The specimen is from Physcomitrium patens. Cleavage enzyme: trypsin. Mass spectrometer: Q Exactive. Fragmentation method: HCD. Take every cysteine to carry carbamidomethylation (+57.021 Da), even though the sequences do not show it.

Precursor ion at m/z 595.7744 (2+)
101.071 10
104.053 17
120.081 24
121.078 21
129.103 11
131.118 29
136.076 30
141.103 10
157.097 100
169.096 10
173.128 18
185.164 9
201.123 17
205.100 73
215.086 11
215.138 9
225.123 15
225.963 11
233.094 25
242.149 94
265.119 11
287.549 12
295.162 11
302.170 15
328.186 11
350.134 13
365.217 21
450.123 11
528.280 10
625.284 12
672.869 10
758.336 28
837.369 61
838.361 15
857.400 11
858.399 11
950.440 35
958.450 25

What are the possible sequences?
TMTVDDYFAK
Probability correct: 99%

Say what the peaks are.
  104.053 M immonium
  120.081 F immonium
  129.103 y(1)-18
  136.076 Y immonium
  201.123 y(2)-17
  205.100 a(2)
  215.086 b(2)-18
  233.094 b(2)
  365.217 y(3)
  528.280 y(4)
  758.336 y(6)
  857.400 y(7)
  858.399 y(7) 13C
  958.450 y(8)

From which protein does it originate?
Uncharacterized protein (LOC112273421, A9T1X0), residues 142 to 151.